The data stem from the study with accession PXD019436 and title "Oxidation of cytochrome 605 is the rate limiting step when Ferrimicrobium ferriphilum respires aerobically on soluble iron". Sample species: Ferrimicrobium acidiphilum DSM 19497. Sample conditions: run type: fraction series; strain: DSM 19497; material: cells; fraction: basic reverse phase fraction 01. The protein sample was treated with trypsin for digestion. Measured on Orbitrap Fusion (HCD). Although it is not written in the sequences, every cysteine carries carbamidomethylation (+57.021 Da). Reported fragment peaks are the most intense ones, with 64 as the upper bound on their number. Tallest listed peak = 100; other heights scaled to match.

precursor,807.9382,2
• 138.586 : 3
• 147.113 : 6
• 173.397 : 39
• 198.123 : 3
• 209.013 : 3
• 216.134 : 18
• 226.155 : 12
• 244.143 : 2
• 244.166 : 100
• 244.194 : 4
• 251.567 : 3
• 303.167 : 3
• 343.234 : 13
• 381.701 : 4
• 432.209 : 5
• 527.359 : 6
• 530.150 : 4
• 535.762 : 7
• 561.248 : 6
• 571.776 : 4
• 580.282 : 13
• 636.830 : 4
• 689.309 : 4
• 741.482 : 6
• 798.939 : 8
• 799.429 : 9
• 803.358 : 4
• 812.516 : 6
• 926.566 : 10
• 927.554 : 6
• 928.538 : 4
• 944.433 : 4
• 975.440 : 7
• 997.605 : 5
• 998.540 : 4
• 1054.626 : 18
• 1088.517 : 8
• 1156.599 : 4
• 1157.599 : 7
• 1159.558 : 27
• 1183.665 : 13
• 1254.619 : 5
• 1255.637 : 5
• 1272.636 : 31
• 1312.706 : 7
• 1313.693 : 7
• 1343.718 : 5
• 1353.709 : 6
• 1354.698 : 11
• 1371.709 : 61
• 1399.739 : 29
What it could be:
* SKSEEGANATLALVPK 99%
PTMs: none
Molecular formula: C69H119N19O25
Monoisotopic mass: 1613.8625 Da
Precursor mass error: -0.4 ppm
Bond coverage: 14 of 15
From protein: Uncharacterized protein (FEAC_00890, A0A0D8FYY8)
Species: Ferrimicrobium acidiphilum
Peak labels: 147.113: y1; 198.123: b2-H2O; 216.134: b2; 226.155: y2-H2O; 244.166: y2; 303.167: b3; 343.234: y3; 432.209: b4; 527.359: y5; 535.762: b11-H2O^2+; 561.248: b5; 571.776: b12-NH3^2+; 580.282: b12^2+; 636.830: b13^2+; 689.309: b7; 741.482: y7; 798.939: precursor-H2O^2+; 799.429: precursor-NH3^2+; 803.358: b8; 812.516: y8; 926.566: y9; 975.440: b10; 997.605: y10; 1054.626: y11; 1088.517: b11; 1159.558: b12; 1183.665: y12; 1254.619: b13-H2O; 1272.636: b13; 1312.706: y13; 1343.718: a14; 1353.709: b14-H2O; 1354.698: b14-NH3; 1371.709: b14; 1399.739: y14